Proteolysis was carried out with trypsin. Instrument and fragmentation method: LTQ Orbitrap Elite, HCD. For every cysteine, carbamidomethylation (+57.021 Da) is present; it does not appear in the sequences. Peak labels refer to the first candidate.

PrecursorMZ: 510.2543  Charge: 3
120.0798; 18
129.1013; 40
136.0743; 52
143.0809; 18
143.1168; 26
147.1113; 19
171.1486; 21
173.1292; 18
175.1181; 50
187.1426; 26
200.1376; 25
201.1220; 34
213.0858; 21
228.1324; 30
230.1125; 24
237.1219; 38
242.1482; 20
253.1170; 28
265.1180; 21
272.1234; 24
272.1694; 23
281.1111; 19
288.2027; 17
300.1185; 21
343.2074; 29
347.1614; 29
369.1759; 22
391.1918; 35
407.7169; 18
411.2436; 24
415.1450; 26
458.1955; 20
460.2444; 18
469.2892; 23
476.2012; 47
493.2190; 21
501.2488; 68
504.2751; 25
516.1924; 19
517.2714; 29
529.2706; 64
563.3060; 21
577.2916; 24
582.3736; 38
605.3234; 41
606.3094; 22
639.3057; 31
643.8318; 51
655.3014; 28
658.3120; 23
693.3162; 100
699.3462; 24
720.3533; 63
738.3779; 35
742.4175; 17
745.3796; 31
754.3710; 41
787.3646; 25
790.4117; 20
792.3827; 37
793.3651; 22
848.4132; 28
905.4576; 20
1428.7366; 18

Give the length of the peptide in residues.
Residue count: 13.

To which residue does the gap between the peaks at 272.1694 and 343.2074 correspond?
The peaks are 71.0380 apart, matching alanine (A) with residue mass 71.0371.

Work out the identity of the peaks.
  529.2706 y5
  175.1181 y1
  582.3736 b5
  343.2074 y3
  787.3646 y7
  469.2892 b4
  272.1694 y2
  658.3120 y6
  742.4175 b6

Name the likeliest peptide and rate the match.
#1 RAIQLCEEGEAPR (99%)

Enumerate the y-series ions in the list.
y1, y2, y3, y5, y6 and y7.